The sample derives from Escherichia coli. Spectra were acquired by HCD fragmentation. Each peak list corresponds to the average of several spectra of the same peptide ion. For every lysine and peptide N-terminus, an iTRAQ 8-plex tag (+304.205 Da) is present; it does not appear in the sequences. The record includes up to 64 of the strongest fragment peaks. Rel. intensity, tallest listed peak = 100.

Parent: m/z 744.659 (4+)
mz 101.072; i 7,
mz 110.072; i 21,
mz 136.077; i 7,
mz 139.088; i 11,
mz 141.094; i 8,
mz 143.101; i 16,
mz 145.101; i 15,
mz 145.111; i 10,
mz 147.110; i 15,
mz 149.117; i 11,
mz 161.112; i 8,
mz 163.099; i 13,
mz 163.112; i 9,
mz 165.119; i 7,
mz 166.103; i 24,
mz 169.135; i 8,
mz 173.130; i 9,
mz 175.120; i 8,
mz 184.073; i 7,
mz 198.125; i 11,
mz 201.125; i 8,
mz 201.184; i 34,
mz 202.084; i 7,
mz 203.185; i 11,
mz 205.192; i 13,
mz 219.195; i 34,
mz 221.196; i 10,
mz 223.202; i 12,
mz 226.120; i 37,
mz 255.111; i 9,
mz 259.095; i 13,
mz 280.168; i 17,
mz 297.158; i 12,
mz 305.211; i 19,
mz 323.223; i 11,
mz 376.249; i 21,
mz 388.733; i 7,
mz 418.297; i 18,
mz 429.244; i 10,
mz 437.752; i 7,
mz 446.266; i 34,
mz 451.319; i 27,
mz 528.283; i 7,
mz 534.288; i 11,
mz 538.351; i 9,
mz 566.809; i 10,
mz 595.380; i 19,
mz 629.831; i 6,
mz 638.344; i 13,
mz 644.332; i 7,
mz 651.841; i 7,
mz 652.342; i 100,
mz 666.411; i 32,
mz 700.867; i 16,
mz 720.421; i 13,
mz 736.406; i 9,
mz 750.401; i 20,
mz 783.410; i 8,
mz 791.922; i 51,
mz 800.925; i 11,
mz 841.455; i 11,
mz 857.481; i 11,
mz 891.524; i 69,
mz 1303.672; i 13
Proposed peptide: SQTVHFQGNPVTVANSIPQAGSK, 0.99
PTMs: only the fixed ones | Chemical formula: C116[13C]14H211N37[15N]2O40 | Theoretical neutral mass: 2974.6086 Da | Intensity explained: 56%
Peak identities: [(451.32, "y1"), (538.35, "y2"), (666.41, "y4"), (891.52, "y6"), (446.27, "y6(2+)"), (720.42, "b4"), (857.48, "b5"), (429.24, "b5(2+)"), (566.81, "b7(2+)"), (1303.67, "b9"), (652.34, "b9(2+)"), (700.87, "b10(2+)"), (750.40, "b11(2+)"), (800.93, "b12(2+)"), (388.73, "y5-H2O(2+)"), (437.75, "y6-NH3(2+)"), (791.92, "b12-H2O(2+)"), (841.46, "b13-H2O(2+)"), (173.13, "int(TV-CO)"), (184.07, "int(NS-H2O)"), (198.13, "int(PQ-CO)"), (201.13, "int(TV)"), (202.08, "int(NS)"), (226.12, "int(PQ)"), (297.16, "int(PQA)"), (101.07, "imm Q"), (110.07, "imm H"), (305.21, "intact tag")]